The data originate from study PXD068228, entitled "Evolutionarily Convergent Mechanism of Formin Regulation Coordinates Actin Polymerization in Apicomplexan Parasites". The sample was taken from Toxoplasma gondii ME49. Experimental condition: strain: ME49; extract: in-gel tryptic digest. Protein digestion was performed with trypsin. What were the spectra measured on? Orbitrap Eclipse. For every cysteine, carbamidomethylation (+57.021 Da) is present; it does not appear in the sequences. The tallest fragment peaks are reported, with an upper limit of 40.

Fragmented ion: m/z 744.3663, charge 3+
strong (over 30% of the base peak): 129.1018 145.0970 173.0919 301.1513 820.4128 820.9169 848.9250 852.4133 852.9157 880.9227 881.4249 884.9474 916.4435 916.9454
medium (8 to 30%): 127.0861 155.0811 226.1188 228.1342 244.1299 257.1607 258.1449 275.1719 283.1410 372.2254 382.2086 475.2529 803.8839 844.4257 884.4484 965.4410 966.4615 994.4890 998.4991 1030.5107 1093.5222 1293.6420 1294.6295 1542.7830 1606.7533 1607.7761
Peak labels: [(275.1719, "y2+"), (475.2529, "y4+"), (1093.5222, "y9+"), (1293.6420, "y11+"), (1606.7533, "y14+"), (803.8839, "y14++"), (852.4133, "y15++"), (880.9227, "y16++"), (916.4435, "y17++"), (994.4890, "y19++"), (173.0919, "b2+"), (244.1299, "b3+"), (301.1513, "b4+"), (129.1018, "y1-H2O+"), (257.1607, "y2-H2O+"), (258.1449, "y2-NH3+"), (820.4128, "y15-CH4SO++"), (848.9250, "y16-CH4SO++"), (884.4484, "y17-CH4SO++"), (155.0811, "b2-H2O+"), (226.1188, "b3-H2O+"), (283.1410, "b4-H2O+"), (382.2086, "b5-H2O+"), (145.0970, "a2+"), (228.1342, "int. AGV"), (820.9169, "y15-CH4SO++ iso1"), (852.9157, "y15++ iso1"), (881.4249, "y16++ iso1"), (884.9474, "y17-CH4SO++ iso1"), (916.9454, "y17++ iso1")]
Best match: TAAGVAGPPSESLKDVM[Oxidation]EAEQK
Reliability: confident
Next best: nothing close
Molecular formula: C93H155N25O36S
Theoretical neutral mass: 2230.0787 Da
Precursor error: -0.7 ppm
Source protein: GYF domain-containing protein (TGME49_298610, A0A125YK80)
Protein positions: 1962-1983